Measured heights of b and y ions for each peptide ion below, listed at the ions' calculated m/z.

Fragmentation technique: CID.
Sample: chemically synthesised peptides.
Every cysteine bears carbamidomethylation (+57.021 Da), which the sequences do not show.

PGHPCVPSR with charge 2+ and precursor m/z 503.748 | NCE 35
> m=175.119 i=0.03 <y(1)>
> m=195.100 i=0.01 <b(4)(2+)>
> m=292.140 i=0.28 <b(3)>
> m=358.181 i=0.13 <y(6)(2+)>
> m=359.204 i=0.09 <y(3)>
> m=373.176 i=0.03 <b(7)(2+)>
> m=389.193 i=0.02 <b(4)>
> m=416.692 i=0.02 <b(8)(2+)>
> m=426.711 i=0.54 <y(7)(2+)>
> m=455.222 i=0.10 <y(8)(2+)>
> m=458.272 i=0.07 <y(4)>
> m=549.224 i=0.02 <b(5)>
> m=618.303 i=0.07 <y(5)>
> m=648.292 i=0.08 <b(6)>
> m=715.356 i=1.00 <y(6)>
> m=745.345 i=0.05 <b(7)>
> m=832.377 i=0.02 <b(8)>
> m=852.414 i=0.01 <y(7)>

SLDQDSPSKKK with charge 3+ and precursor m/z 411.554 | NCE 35
> m=201.123 i=0.09 <b(2)>
> m=316.150 i=0.01 <b(3)>
> m=337.713 i=0.04 <y(6)(2+)>
> m=395.227 i=0.02 <y(7)(2+)>
> m=459.256 i=0.05 <y(8)(2+)>
> m=516.770 i=1.00 <y(9)(2+)>
> m=559.236 i=0.02 <b(5)>
> m=573.312 i=0.02 <y(10)(2+)>

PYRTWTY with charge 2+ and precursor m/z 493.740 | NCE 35
> m=182.081 i=0.47 <y(1)>
> m=261.123 i=0.07 <b(2)>
> m=283.129 i=0.40 <y(2)>
> m=352.679 i=0.13 <b(5)(2+)>
> m=403.203 i=1.00 <b(6)(2+)>
> m=417.224 i=0.22 <b(3)>
> m=469.208 i=0.03 <y(3)>
> m=518.272 i=0.15 <b(4)>
> m=570.256 i=0.03 <y(4)>
> m=704.352 i=0.62 <b(5)>
> m=726.357 i=0.37 <y(5)>
> m=805.399 i=0.81 <b(6)>
> m=889.420 i=0.25 <y(6)>

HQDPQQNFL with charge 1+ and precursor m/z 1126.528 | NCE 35
> m=381.152 i=0.08 <b(3)>
> m=521.272 i=0.04 <y(4)>
> m=606.263 i=0.05 <b(5)>
> m=649.330 i=0.03 <y(5)>
> m=734.322 i=0.17 <b(6)>
> m=746.383 i=1.00 <y(6)>
> m=848.365 i=0.28 <b(7)>
> m=861.410 i=0.26 <y(7)>
> m=989.469 i=0.09 <y(8)>
> m=995.433 i=0.52 <b(8)>

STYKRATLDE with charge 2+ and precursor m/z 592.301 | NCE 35
> m=189.087 i=0.02 <b(2)>
> m=263.087 i=0.07 <y(2)>
> m=376.171 i=0.03 <y(3)>
> m=404.719 i=0.02 <b(7)(2+)>
> m=416.730 i=0.03 <y(7)(2+)>
> m=461.261 i=0.08 <b(8)(2+)>
> m=477.219 i=0.01 <y(4)>
> m=480.245 i=0.02 <b(4)>
> m=498.261 i=0.21 <y(8)(2+)>
> m=518.775 i=1.00 <b(9)(2+)>
> m=548.256 i=0.01 <y(5)>
> m=548.785 i=0.06 <y(9)(2+)>
> m=636.346 i=0.04 <b(5)>
> m=704.357 i=0.13 <y(6)>
> m=707.383 i=0.03 <b(6)>
> m=808.431 i=0.05 <b(7)>
> m=832.452 i=0.08 <y(7)>
> m=921.515 i=0.05 <b(8)>
> m=995.516 i=0.06 <y(8)>
> m=1036.542 i=0.02 <b(9)>

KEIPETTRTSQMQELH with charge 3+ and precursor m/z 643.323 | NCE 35
> m=258.145 i=0.03 <b(2)>
> m=269.161 i=0.04 <y(2)>
> m=371.229 i=0.08 <b(3)>
> m=398.203 i=0.01 <y(3)>
> m=526.262 i=0.01 <y(4)>
> m=528.788 i=0.01 <b(9)(2+)>
> m=565.275 i=0.02 <y(9)(2+)>
> m=572.304 i=0.02 <b(10)(2+)>
> m=597.324 i=0.05 <b(5)>
> m=615.798 i=0.03 <y(10)(2+)>
> m=636.333 i=0.02 <b(11)(2+)>
> m=657.302 i=0.03 <y(5)>
> m=666.322 i=0.05 <y(11)(2+)>
> m=701.853 i=0.05 <b(12)(2+)>
> m=730.844 i=0.02 <y(12)(2+)>
> m=765.883 i=0.02 <b(13)(2+)>
> m=779.370 i=1.00 <y(13)(2+)>
> m=785.361 i=0.01 <y(6)>
> m=830.404 i=0.25 <b(14)(2+)>
> m=835.912 i=0.36 <y(14)(2+)>
> m=872.393 i=0.04 <y(7)>
> m=886.946 i=0.39 <b(15)(2+)>
> m=900.433 i=0.47 <y(15)(2+)>
> m=1129.542 i=0.03 <y(9)>
> m=1402.699 i=0.05 <b(12)>

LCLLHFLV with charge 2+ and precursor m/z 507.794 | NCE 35
> m=231.170 i=0.05 <y(2)>
> m=274.122 i=0.14 <b(2)>
> m=378.239 i=0.03 <y(3)>
> m=387.206 i=0.05 <b(3)>
> m=392.712 i=0.25 <b(6)(2+)>
> m=449.254 i=1.00 <b(7)(2+)>
> m=451.252 i=0.04 <y(7)(2+)>
> m=515.298 i=0.04 <y(4)>
> m=628.382 i=0.06 <y(5)>
> m=637.349 i=0.03 <b(5)>
> m=741.466 i=0.16 <y(6)>
> m=784.417 i=0.16 <b(6)>
> m=897.502 i=0.17 <b(7)>
> m=901.496 i=0.03 <y(7)>

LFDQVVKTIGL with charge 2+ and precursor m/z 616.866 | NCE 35
> m=189.123 i=0.21 <y(2)>
> m=261.160 i=0.10 <b(2)>
> m=302.207 i=0.07 <y(3)>
> m=376.187 i=0.17 <b(3)>
> m=403.255 i=0.11 <y(4)>
> m=415.742 i=0.04 <b(7)(2+)>
> m=429.276 i=0.06 <y(8)(2+)>
> m=466.266 i=0.23 <b(8)(2+)>
> m=486.790 i=0.14 <y(9)(2+)>
> m=504.245 i=0.26 <b(4)>
> m=522.808 i=0.29 <b(9)(2+)>
> m=531.350 i=0.63 <y(5)>
> m=551.319 i=0.44 <b(10)(2+)>
> m=560.324 i=0.30 <y(10)(2+)>
> m=603.314 i=0.47 <b(5)>
> m=630.419 i=0.94 <y(6)>
> m=702.382 i=0.60 <b(6)>
> m=729.487 i=0.31 <y(7)>
> m=830.477 i=0.26 <b(7)>
> m=857.545 i=0.17 <y(8)>
> m=931.525 i=0.41 <b(8)>
> m=972.572 i=0.54 <y(9)>
> m=1044.609 i=1.00 <b(9)>
> m=1101.630 i=0.16 <b(10)>
> m=1119.641 i=0.01 <y(10)>

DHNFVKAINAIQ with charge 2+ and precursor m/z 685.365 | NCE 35
> m=253.093 i=0.08 <b(2)>
> m=260.160 i=0.07 <y(2)>
> m=331.198 i=0.01 <y(3)>
> m=367.136 i=0.05 <b(3)>
> m=371.188 i=0.02 <b(6)(2+)>
> m=406.706 i=0.02 <b(7)(2+)>
> m=428.766 i=0.02 <y(8)(2+)>
> m=445.241 i=0.07 <y(4)>
> m=463.248 i=0.02 <b(8)(2+)>
> m=502.300 i=0.02 <y(9)(2+)>
> m=514.204 i=0.09 <b(4)>
> m=520.270 i=0.04 <b(9)(2+)>
> m=555.788 i=0.35 <b(10)(2+)>
> m=558.325 i=0.05 <y(5)>
> m=559.322 i=0.04 <y(10)(2+)>
> m=612.330 i=1.00 <b(11)(2+)>
> m=613.273 i=0.36 <b(5)>
> m=627.851 i=0.28 <y(11)(2+)>
> m=629.362 i=0.19 <y(6)>
> m=741.368 i=0.08 <b(6)>
> m=757.457 i=0.31 <y(7)>
> m=812.405 i=0.08 <b(7)>
> m=856.525 i=0.14 <y(8)>
> m=925.489 i=0.26 <b(8)>
> m=1003.594 i=0.09 <y(9)>
> m=1039.532 i=0.08 <b(9)>
> m=1110.569 i=0.17 <b(10)>
> m=1117.636 i=0.15 <y(10)>
> m=1223.653 i=0.35 <b(11)>

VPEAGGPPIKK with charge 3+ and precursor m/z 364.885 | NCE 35
> m=197.128 i=0.02 <b(2)>
> m=348.724 i=0.02 <y(7)(2+)>
> m=384.242 i=0.02 <y(8)(2+)>
> m=448.764 i=0.14 <y(9)(2+)>
> m=485.345 i=0.05 <y(4)>
> m=497.290 i=1.00 <y(10)(2+)>
> m=511.251 i=0.04 <b(6)>

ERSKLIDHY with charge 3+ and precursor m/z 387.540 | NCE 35
> m=182.081 i=0.26 <y(1)>
> m=274.129 i=0.04 <y(4)(2+)>
> m=286.151 i=0.02 <b(2)>
> m=307.685 i=0.19 <b(5)(2+)>
> m=319.140 i=0.08 <y(2)>
> m=330.671 i=0.25 <y(5)(2+)>
> m=364.227 i=0.06 <b(6)(2+)>
> m=421.740 i=0.08 <b(7)(2+)>
> m=434.167 i=0.23 <y(3)>
> m=490.270 i=1.00 <b(8)(2+)>
> m=501.278 i=0.28 <b(4)>
> m=547.251 i=0.32 <y(4)>
> m=660.335 i=0.06 <y(5)>

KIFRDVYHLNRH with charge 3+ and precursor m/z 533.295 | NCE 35
> m=156.077 i=0.08 <y(1)>
> m=270.156 i=0.12 <y(4)(2+)>
> m=330.695 i=0.08 <b(5)(2+)>
> m=338.686 i=0.36 <y(5)(2+)>
> m=380.229 i=0.08 <b(6)(2+)>
> m=420.217 i=0.12 <y(6)(2+)>
> m=426.221 i=0.40 <y(3)>
> m=461.761 i=0.16 <b(7)(2+)>
> m=469.751 i=0.84 <y(7)(2+)>
> m=527.265 i=0.84 <y(8)(2+)>
> m=539.305 i=0.48 <y(4)>
> m=545.356 i=0.04 <b(4)>
> m=586.832 i=0.44 <b(9)(2+)>
> m=643.854 i=0.12 <b(10)(2+)>
> m=660.383 i=0.56 <b(5)>
> m=676.364 i=0.28 <y(5)>
> m=678.850 i=0.44 <y(10)(2+)>
> m=721.904 i=0.40 <b(11)(2+)>
> m=735.392 i=1.00 <y(11)(2+)>
> m=759.451 i=0.08 <b(6)>
> m=839.427 i=0.04 <y(6)>
> m=922.515 i=0.16 <b(7)>

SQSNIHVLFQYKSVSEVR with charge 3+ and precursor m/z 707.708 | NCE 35
> m=216.098 i=0.04 <b(2)>
> m=274.187 i=0.20 <y(2)>
> m=303.130 i=0.01 <b(3)>
> m=383.696 i=0.01 <b(7)(2+)>
> m=402.732 i=0.03 <y(7)(2+)>
> m=403.230 i=0.03 <y(3)>
> m=417.173 i=0.05 <b(4)>
> m=440.238 i=0.02 <b(8)(2+)>
> m=484.264 i=0.05 <y(8)(2+)>
> m=490.262 i=0.07 <y(4)>
> m=513.772 i=0.02 <b(9)(2+)>
> m=530.257 i=0.08 <b(5)>
> m=548.293 i=0.04 <y(9)(2+)>
> m=577.801 i=0.04 <b(10)(2+)>
> m=589.330 i=0.10 <y(5)>
> m=621.828 i=0.10 <y(10)(2+)>
> m=659.333 i=0.08 <b(11)(2+)>
> m=667.316 i=0.07 <b(6)>
> m=676.362 i=0.47 <y(6)>
> m=678.370 i=0.26 <y(11)(2+)>
> m=723.380 i=0.01 <b(12)(2+)>
> m=727.904 i=0.18 <y(12)(2+)>
> m=766.384 i=0.11 <b(7)>
> m=796.433 i=0.62 <y(13)(2+)>
> m=804.457 i=0.06 <y(7)>
> m=816.431 i=0.03 <b(14)(2+)>
> m=852.975 i=0.09 <y(14)(2+)>
> m=879.468 i=0.10 <b(8)>
> m=909.997 i=0.28 <y(15)(2+)>
> m=924.468 i=0.29 <b(16)(2+)>
> m=953.513 i=1.00 <y(16)(2+)>
> m=967.521 i=0.10 <y(8)>
> m=974.002 i=0.02 <b(17)(2+)>
> m=1026.537 i=0.07 <b(9)>
> m=1095.579 i=0.03 <y(9)>
> m=1154.595 i=0.08 <b(10)>
> m=1242.648 i=0.02 <y(10)>
> m=1317.659 i=0.06 <b(11)>
> m=1355.732 i=0.02 <y(11)>

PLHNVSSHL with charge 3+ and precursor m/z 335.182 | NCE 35
> m=132.102 i=0.08 <y(1)>
> m=174.605 i=0.03 <b(3)(2+)>
> m=211.144 i=0.01 <b(2)>
> m=231.627 i=0.30 <b(4)(2+)>
> m=269.161 i=0.11 <y(2)>
> m=271.650 i=0.06 <y(5)(2+)>
> m=281.161 i=0.45 <b(5)(2+)>
> m=324.677 i=0.04 <b(6)(2+)>
> m=348.203 i=0.15 <b(3)>
> m=356.193 i=0.13 <y(3)>
> m=397.201 i=0.07 <y(7)(2+)>
> m=436.722 i=0.41 <b(8)(2+)>
> m=443.225 i=1.00 <y(4)>
> m=453.743 i=0.27 <y(8)(2+)>
> m=462.246 i=0.20 <b(4)>
> m=542.293 i=0.08 <y(5)>
> m=656.336 i=0.03 <y(6)>